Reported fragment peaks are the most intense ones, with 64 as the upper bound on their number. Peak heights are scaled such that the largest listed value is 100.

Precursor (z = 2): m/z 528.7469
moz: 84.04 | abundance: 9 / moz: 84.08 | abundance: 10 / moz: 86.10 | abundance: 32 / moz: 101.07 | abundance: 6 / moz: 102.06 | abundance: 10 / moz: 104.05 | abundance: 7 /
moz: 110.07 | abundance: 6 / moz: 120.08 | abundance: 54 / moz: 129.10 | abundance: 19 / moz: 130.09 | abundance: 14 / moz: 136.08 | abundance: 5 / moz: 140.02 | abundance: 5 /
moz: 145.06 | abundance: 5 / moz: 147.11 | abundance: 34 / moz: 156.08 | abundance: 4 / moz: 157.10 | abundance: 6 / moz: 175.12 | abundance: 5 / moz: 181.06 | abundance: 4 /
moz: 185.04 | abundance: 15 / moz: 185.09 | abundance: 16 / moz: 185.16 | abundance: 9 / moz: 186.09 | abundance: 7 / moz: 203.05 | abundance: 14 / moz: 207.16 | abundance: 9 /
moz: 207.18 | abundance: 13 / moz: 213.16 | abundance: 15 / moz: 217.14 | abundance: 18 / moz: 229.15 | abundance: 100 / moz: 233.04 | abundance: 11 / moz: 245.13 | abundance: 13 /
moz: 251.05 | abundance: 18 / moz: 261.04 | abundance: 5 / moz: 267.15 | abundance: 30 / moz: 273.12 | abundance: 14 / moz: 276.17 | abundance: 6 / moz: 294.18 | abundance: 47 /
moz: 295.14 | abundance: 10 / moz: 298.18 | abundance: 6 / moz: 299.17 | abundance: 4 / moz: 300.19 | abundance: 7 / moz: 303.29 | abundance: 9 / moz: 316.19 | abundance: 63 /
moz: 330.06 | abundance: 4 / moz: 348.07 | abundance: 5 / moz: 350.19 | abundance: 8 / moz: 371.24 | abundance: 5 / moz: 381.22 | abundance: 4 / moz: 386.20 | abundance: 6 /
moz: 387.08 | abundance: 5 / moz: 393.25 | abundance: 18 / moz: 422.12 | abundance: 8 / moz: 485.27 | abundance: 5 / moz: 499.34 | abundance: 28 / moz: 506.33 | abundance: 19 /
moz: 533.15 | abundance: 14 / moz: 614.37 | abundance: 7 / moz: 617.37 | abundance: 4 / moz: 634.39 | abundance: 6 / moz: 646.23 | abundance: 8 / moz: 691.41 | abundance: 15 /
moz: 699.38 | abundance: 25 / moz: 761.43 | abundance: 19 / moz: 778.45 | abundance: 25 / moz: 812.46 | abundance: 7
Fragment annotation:
  147.11 y1 +K
  294.18 y2 +F
  393.25 y3 +V
  506.33 y4 +L
  634.39 y5 +Q
  691.41 y6 +G
  778.45 y7 +S
  129.10 y1-H2O
  130.09 y1-NH3
  276.17 y2-H2O
  617.37 y5-NH3
  381.22 y7-NH3²⁺
  261.04 b2-H2O
  348.07 b3-H2O
  533.15 b5-H2O
  646.23 b6-H2O
  102.06 a1
  251.05 a2
  273.12 internal SGQ
  299.17 internal GQL
  386.20 internal SGQL
  422.12 internal C(+45.99)SGQ
  84.04 immonium E-H2O
  84.08 immonium K-NH3
  86.10 immonium L/I
  101.07 immonium Q
  120.08 immonium F
First choice: EC(+45.99)SGQLVFK [99%]
Modifications: methylthio (MMTS) blocking on C2; Molecular formula: C45H73N11O14S2; Error: +1.2 ppm; Intensity explained: 44%; Backbone bonds with an ion: 7 of 8; Protein: Poly [ADP-ribose] polymerase 1 (Parp1, P11103); Protein positions: 297-305; Protein's organism: Mus musculus

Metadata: The material is from Mus musculus. Proteins were cut into peptides with trypsin. MS/MS fragmentation: HCD.